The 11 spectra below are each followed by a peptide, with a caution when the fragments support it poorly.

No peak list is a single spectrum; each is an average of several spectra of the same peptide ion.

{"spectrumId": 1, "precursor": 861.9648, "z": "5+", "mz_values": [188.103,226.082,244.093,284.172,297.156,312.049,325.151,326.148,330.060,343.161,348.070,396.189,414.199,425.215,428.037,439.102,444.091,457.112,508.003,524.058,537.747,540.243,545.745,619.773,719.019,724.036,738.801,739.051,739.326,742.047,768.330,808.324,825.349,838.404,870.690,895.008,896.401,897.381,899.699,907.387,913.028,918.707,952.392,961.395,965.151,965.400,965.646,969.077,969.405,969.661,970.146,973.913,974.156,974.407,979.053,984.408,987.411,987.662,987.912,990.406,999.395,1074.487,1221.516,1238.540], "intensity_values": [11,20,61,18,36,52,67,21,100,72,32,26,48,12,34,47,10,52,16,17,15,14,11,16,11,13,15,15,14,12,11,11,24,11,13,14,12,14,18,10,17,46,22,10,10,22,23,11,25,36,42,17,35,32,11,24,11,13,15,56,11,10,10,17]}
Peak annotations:
mz,ion
343.161,b(3)
325.151,b(3)-H2O
244.093,b(2)
990.406,y(28)³⁺
414.199,b(4)
918.707,y(26)³⁺
396.189,b(4)-H2O
952.392,y(27)³⁺
326.148,int PNN
226.082,b(2)-H2O
284.172,y(2)
899.699,y(25)³⁺
1238.540,b(12)
537.747,y(9)²⁺
540.243,int PNNVD
870.690,y(24)³⁺
425.215,int PNNV
838.404,b(8)
999.395,y(18)²⁺
1221.516,b(12)-NH3
1074.487,y(9)
ID: ENVAPNNVDNNGVNTGSGGTM(ox)LHSDGSSM(ox)NNDGMTKDEEHK
P(correct): 0.70
Next best: ENVAPNNVDNNGVNTGSGGTM(ox)LHSDGSSMNNDGM(ox)TKDEEHK (prob. 0.10); ENVAPNNVDNNGVNTGSGGTMLHSDGSSM(ox)NNDGM(ox)TKDEEHK (prob. 0.05)
Organism: Escherichia coli

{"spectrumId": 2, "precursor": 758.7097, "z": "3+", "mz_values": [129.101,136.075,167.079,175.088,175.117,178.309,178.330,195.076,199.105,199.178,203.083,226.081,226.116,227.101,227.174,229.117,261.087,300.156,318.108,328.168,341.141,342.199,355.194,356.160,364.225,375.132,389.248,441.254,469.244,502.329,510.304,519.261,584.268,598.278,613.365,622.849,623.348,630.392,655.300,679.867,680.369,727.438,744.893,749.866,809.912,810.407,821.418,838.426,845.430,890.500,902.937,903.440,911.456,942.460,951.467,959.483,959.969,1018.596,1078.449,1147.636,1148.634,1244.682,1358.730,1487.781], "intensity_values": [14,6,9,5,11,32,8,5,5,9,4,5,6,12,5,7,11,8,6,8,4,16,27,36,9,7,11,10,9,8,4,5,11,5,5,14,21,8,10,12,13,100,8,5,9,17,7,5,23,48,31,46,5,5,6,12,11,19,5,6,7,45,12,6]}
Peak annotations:
mz,ion
727.438,y(6)
890.500,y(7)
903.440,y(15)²⁺
1244.682,y(10)
356.160,b(3)
355.194,int PEK
623.348,y(10)²⁺ 13C
1018.596,y(8)
810.407,y(13)²⁺
342.199,int LLD
622.849,y(10)²⁺
680.369,y(11)²⁺
227.101,int PE
584.268,b(5)
389.248,y(3)
959.969,y(16)²⁺
175.117,y(1)
261.087,int ME
655.300,b(6)
441.254,a(4)
469.244,b(4)
199.178,int LL-CO
364.225,y(6)²⁺
328.168,a(3)
300.156,int LDA
630.392,y(5)
502.329,y(4)
229.117,int LD
1148.634,y(9) 13C
226.116,int PQ
136.075,Y immonium
951.467,y(16)-NH3²⁺
318.108,int DAM
1147.636,y(9)
613.365,y(5)-NH3
199.105,int PE-CO
175.088,int AM-CO
227.174,int LL
203.083,int AM
ID: E(pyro)MLLDAMEN(deam)PEKYPQLTIR
P(correct): 0.99
Next best: none found
Backbone bonds with an ion: 14 of 18; Organism: Escherichia coli

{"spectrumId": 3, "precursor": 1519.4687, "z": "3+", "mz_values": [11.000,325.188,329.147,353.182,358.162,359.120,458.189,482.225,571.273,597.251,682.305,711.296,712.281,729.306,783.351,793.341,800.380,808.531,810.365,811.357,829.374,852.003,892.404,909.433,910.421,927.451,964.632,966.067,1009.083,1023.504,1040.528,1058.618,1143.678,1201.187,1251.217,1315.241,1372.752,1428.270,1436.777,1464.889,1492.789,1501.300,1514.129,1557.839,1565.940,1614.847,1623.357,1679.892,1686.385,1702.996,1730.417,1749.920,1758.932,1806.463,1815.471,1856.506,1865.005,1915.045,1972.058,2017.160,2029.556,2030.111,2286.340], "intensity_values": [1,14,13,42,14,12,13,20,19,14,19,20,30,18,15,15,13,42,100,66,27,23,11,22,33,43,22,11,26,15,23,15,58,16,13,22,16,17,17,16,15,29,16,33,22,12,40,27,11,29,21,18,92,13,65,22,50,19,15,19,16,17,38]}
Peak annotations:
mz,ion
810.365,b(7)-H2O
1758.932,y(33)²⁺
811.357,b(7)-NH3
1815.471,y(34)²⁺
1143.678,y(22)²⁺
1865.005,y(35)²⁺
927.451,b(8)
353.182,b(3)-H2O
808.531,y(7)
1623.357,y(30)²⁺
2286.340,y(22)
1557.839,y(29)²⁺
910.421,b(8)-NH3
712.281,b(6)-NH3
1501.300,y(28)²⁺
1702.996,y(15)
1679.892,y(31)²⁺
1009.083,y(19)²⁺
1040.528,b(9)
852.003,y(15)²⁺
1856.506,y(35)-NH3²⁺
1315.241,y(25)²⁺
909.433,b(8)-H2O
1565.940,y(14)
964.632,y(8)
1730.417,y(32)²⁺
482.225,b(4)-H2O
711.296,b(6)-H2O
2017.160,y(19)
729.306,b(6)
1749.920,y(33)-H2O²⁺
1436.777,y(27)²⁺
1428.270,y(27)-NH3²⁺
1464.889,y(13)
1372.752,y(26)²⁺
1201.187,y(23)²⁺
1023.504,b(9)-NH3
1492.789,y(28)-NH3²⁺
1058.618,y(20)²⁺
358.162,int LED
597.251,b(5)-H2O
458.189,int EDNV
1806.463,y(34)-H2O²⁺
329.147,int DNV
1614.847,y(30)-NH3²⁺
359.120,int EDN
ID: EQLEDNVVLGTLMLEQDEVDGLVSGAVHTTANTIRPPLQLIK
P(correct): 0.99
Next best: none found
Backbone bonds with an ion: 21 of 41; Organism: Escherichia coli

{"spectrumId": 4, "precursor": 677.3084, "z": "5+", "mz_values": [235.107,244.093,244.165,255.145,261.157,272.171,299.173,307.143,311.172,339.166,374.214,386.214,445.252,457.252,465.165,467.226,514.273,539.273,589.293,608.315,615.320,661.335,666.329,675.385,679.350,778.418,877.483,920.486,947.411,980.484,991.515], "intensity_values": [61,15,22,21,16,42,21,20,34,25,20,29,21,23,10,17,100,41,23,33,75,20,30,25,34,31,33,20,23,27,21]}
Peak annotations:
mz,ion
514.273,y(5)
615.320,y(6)
272.171,y(2)
386.214,y(3)
339.166,b(4)-H2O
457.252,y(4)
947.411,b(9)
299.173,int LAN
255.145,y(2)-NH3
467.226,b(5)-H2O
ID: EAGVQEADFLANVDKLSEDAFDDQC(cam)TGANPR
P(correct): 0.60
Next best: none found

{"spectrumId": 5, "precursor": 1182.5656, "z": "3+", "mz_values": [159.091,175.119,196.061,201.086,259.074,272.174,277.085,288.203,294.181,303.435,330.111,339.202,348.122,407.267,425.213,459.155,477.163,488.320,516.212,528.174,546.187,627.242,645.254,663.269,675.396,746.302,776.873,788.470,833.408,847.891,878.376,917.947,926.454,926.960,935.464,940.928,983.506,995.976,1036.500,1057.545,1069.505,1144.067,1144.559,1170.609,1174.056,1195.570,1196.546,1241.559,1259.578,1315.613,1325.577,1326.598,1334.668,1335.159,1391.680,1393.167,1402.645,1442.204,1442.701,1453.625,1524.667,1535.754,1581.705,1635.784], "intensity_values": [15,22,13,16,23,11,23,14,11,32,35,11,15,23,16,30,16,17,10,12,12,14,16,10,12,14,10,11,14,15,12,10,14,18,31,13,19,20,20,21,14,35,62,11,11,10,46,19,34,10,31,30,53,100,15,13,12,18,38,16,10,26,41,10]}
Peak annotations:
mz,ion
1144.559,y(20)²⁺ 13C
1196.546,y(10)
1581.705,y(14)
1442.701,y(25)²⁺ 13C
1144.067,y(20)²⁺
330.111,b(3)-H2O
1259.578,b(11)
1325.577,y(11)
935.464,y(8)
1326.598,y(11) 13C
459.155,b(4)-H2O
1535.754,b(14)-NH3
277.085,b(2)
407.267,int PPVI
259.074,b(2)-H2O
175.119,y(1)
1036.500,y(9)
1241.559,b(11)-H2O
1442.204,y(25)²⁺
926.960,b(16)²⁺ 13C
488.320,y(4)
645.254,b(6)-H2O
201.086,int AE
477.163,b(4)
159.091,W immonium
1391.680,y(24)²⁺
847.891,y(15)²⁺
348.122,b(3)
926.454,b(16)²⁺
746.302,b(7)-H2O
833.408,b(15)²⁺
288.203,y(2)
940.928,y(16)²⁺
878.376,b(8)
675.396,int PQRPPV
546.187,b(5)-H2O
294.181,int PPV
663.269,b(6)
1195.570,b(11)-CH4SO
1524.667,y(13)
917.947,b(16)-NH3²⁺
776.873,b(14)²⁺
ID: EM(ox)AESVTNPQRPPVIWIGAQEC(cam)TGC(cam)TESLLR
P(correct): 0.99
Next best: none found
Backbone bonds with an ion: 19 of 30; Organism: Escherichia coli

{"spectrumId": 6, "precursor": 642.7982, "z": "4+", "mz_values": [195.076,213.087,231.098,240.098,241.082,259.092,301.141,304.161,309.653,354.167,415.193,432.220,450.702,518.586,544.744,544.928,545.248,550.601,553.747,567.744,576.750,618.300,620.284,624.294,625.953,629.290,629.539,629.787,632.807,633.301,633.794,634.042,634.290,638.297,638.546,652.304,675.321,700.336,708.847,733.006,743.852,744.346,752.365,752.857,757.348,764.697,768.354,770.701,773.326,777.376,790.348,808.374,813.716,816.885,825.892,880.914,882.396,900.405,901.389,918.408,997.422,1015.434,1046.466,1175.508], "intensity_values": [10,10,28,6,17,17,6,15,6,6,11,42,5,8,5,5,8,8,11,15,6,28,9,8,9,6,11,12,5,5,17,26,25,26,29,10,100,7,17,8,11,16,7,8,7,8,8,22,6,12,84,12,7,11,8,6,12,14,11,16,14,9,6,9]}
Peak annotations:
mz,ion
675.321,y(5)
790.348,y(6)
432.220,y(3)
638.546,prec-NH3⁴⁺
231.098,a(2)
618.300,y(4)
638.297,prec-H2O⁴⁺
770.701,y(18)³⁺
708.847,y(11)²⁺
241.082,b(2)-H2O
259.092,b(2)
918.408,y(7)
567.744,b(9)-H2O²⁺
304.161,y(2)
997.422,b(8)-H2O
900.405,b(7)
777.376,y(12)²⁺
882.396,b(7)-H2O
816.885,b(13)-H2O²⁺
415.193,y(3)-NH3
652.304,y(10)²⁺
1175.508,y(9)
1015.434,b(8)
518.586,y(12)³⁺
752.857,b(12)-H2O²⁺
733.006,y(17)³⁺
825.892,b(13)²⁺
768.354,b(6)-H2O
813.716,y(19)³⁺
700.336,y(11)-NH3²⁺
354.167,b(3)-H2O
773.326,y(6)-NH3
576.750,b(9)²⁺
1046.466,y(8)
309.653,y(4)²⁺
301.141,y(4)-NH3²⁺
880.914,b(14)-H2O²⁺
450.702,b(7)²⁺
ID: EELERENN(deam)HLKEQQN(deam)GWQER
P(correct): 0.80
Next best: EELEREN(deam)NHLKEQQN(deam)GWQER (prob. 0.15)
Organism: Escherichia coli

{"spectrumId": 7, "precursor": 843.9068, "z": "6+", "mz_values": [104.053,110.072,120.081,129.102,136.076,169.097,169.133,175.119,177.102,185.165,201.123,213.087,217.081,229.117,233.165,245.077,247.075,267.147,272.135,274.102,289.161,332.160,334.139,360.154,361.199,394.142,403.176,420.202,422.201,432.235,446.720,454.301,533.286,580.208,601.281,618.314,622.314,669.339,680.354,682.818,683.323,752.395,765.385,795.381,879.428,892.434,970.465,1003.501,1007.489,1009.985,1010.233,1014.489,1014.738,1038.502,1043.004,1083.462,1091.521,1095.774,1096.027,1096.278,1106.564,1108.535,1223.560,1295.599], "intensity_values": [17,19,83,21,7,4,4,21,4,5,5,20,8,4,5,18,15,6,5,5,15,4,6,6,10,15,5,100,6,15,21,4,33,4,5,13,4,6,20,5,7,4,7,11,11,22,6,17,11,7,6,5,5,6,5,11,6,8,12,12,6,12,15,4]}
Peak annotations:
mz,ion
420.202,y(3)
120.081,F immonium
533.286,y(4)
892.434,y(7)
175.119,y(1)
446.720,y(7)²⁺
680.354,y(5)
213.087,int PD
110.072,H immonium
104.053,M immonium
289.161,y(2)
795.381,y(6)
217.081,int N(deam)T
136.076,Y immonium
267.147,y(4)²⁺
360.154,int PDF
1106.564,y(9)
274.102,int SAD
201.123,int DL-CO
272.135,y(2)-NH3
403.176,y(3)-NH3
229.117,int DL
332.160,int AYP
622.314,y(10)²⁺
ID: E(pyro)LKDLAC(cam)LGFSADLVM(ox)QSFC(cam)HTAAYPKPVDVN(deam)THHTLPDFIMNR
P(correct): 0.55
Next best: E(pyro)LKDLAC(cam)LGFSADLVM(ox)Q(deam)SFC(cam)HTAAYPKPVDVNTHHTLPDFIMNR (prob. 0.05)

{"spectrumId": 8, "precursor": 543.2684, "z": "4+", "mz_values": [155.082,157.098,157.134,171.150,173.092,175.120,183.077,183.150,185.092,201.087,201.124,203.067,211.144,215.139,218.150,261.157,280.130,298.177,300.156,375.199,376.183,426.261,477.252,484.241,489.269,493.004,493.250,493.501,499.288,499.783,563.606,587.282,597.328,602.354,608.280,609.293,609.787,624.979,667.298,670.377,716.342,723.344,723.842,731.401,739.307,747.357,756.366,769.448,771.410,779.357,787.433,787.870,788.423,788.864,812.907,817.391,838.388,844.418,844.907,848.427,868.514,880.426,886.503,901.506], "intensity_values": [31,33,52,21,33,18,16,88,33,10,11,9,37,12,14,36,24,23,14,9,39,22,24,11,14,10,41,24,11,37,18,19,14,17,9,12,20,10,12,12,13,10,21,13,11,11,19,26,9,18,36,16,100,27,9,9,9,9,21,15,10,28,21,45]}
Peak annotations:
mz,ion
493.250,y(4)
173.092,a(2)
880.426,y(15)²⁺
280.130,b(3)-H2O
723.842,y(12)²⁺
844.907,y(14)²⁺
609.787,y(10)²⁺
587.282,y(15)³⁺
563.606,y(14)³⁺
779.357,y(13)-H2O²⁺
183.077,b(2)-H2O
848.427,y(15)-CH4SO²⁺
218.150,y(2)
667.298,y(11)²⁺
201.124,y(2)-NH3
739.307,y(6)
201.087,b(2)
624.979,y(16)³⁺
812.907,y(14)-CH4SO²⁺
838.388,y(7)
608.280,y(5)
ID: EAPLAIELDHDKVMN(deam)M(ox)QAK
P(correct): 0.90
Next best: EAPLAIELDHDKVM(ox)N(deam)MQAK (prob. 0.10)
Backbone bonds with an ion: 12 of 18; Organism: Escherichia coli

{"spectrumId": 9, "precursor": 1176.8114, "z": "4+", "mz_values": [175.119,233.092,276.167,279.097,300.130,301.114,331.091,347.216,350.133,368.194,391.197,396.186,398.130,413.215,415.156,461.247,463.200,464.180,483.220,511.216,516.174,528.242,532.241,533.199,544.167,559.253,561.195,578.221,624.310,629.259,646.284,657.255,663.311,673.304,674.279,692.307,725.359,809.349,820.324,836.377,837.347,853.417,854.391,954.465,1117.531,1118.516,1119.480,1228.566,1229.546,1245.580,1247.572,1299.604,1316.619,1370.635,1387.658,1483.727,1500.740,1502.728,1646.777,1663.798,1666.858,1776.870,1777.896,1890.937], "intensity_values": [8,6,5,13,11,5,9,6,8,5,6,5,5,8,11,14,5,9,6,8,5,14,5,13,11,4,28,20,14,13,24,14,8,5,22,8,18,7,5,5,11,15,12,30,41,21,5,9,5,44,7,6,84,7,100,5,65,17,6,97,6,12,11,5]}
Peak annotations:
mz,ion
1387.658,y(12)
1663.798,y(14)
1316.619,y(11)
1500.740,y(13)
1245.580,y(10)
1117.531,y(9)
954.465,y(8)
1118.516,y(9) 13C
725.359,y(6)
853.417,y(7)
624.310,y(5)
461.247,y(4)
279.097,int YD
300.130,int ANN
415.156,int DANN
464.180,int YDAN
1228.566,y(10)-NH3
175.119,y(1)
413.215,int ANNI
350.133,int YDA
1370.635,y(12)-NH3
1646.777,y(14)-NH3
1299.604,y(11)-NH3
391.197,int NIY
276.167,y(2)
1890.937,y(16)
301.114,int DAN
ID: DQNSPLYIGNGDRAETYTGGLKYDANNIYLAAQYTQTYNATR
P(correct): 0.90
Next best: none found
Backbone bonds with an ion: 14 of 41

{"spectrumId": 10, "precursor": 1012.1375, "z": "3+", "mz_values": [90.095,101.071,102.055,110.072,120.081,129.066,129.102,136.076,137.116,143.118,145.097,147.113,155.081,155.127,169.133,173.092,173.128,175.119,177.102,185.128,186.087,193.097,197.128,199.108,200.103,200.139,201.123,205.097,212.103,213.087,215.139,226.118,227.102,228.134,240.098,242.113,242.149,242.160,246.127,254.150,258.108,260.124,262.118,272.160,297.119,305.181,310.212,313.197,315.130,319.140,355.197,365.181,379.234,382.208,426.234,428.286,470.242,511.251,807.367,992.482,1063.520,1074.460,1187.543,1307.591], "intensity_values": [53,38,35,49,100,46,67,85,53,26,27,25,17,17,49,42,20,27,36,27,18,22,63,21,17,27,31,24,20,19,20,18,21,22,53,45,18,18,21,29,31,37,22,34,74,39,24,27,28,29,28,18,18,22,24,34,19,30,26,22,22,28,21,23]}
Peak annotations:
mz,ion
297.119,b(3)-H2O
240.098,b(2)-H2O
101.071,Q immonium
102.055,a(1)
258.108,b(2)
511.251,b(5)-H2O
315.130,b(3)
175.119,y(1)
807.367,y(7)
1307.591,y(12)
1063.520,y(10)
992.482,y(9)
ID: EQGLTPVLC(cam)IGETEAEN(deam)EAGKTEEVCAR
P(correct): 0.90
Next best: none found
Backbone bonds with an ion: 7 of 27; Organism: Escherichia coli

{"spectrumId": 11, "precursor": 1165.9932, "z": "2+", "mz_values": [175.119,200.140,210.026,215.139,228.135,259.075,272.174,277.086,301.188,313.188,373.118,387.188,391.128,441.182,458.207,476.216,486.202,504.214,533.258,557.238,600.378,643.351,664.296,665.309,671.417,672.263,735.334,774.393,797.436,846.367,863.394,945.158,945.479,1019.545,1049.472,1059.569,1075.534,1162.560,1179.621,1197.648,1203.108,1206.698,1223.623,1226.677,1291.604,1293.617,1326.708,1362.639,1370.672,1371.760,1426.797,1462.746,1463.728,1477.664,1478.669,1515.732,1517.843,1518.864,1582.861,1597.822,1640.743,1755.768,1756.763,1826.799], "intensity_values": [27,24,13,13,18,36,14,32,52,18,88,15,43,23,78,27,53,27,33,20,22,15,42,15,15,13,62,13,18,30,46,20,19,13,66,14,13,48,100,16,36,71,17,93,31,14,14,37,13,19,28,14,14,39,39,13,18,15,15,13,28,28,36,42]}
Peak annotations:
mz,ion
1049.472,y(8)
735.334,y(6)
1162.560,y(9)
863.394,y(7)
664.296,y(5)
1826.799,y(15)
1478.669,y(12) 13C
1477.664,y(12)
1362.639,y(11)
259.075,b(2)-H2O
1756.763,y(14) 13C
533.258,y(4)
277.086,b(2)
1291.604,y(10)
846.367,y(7)-NH3
1755.768,y(14)
1640.743,y(13)
387.188,y(3)-NH3
665.309,y(5) 13C
ID: EM(ox)N(deam)IADYDAELWQAMEQEK
P(correct): 0.99
Next best: none found
Backbone bonds with an ion: 13 of 18; Organism: Escherichia coli

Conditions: The sample under study is from Escherichia coli. The peptide ions were fragmented by HCD.